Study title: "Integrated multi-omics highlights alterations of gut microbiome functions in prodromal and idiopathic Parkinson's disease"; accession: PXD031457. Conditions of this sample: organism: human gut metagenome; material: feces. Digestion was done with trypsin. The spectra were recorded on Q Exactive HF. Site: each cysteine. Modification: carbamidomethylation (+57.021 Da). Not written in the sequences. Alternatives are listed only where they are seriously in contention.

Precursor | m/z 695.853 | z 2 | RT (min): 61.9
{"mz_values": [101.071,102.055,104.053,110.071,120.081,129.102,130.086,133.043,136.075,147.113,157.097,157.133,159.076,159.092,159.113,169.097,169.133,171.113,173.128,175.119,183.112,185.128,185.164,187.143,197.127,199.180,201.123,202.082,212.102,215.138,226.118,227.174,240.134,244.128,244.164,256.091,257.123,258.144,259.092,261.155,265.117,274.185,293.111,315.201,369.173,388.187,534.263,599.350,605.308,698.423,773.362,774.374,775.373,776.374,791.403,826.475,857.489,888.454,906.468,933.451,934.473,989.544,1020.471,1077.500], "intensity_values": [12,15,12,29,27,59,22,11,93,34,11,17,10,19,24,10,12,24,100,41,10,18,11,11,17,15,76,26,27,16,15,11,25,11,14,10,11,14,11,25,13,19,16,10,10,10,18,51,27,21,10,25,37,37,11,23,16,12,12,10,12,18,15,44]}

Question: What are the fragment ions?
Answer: 129.102: y1-18, 130.086: y1-17, 133.043: imm. C(cam), 147.113: y1, 173.128: a2, 183.112: b2-18, 201.123: b2, 240.134: int. SVA-18, 244.128: y2-17, 258.144: int. SVA, 261.155: y2, 534.263: y4, 605.308: y5, 774.374: y7-17, 791.403: y7, 1020.471: y10, 1077.500: y11

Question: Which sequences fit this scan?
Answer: {"SLIGGGDSVACINK": "99%"}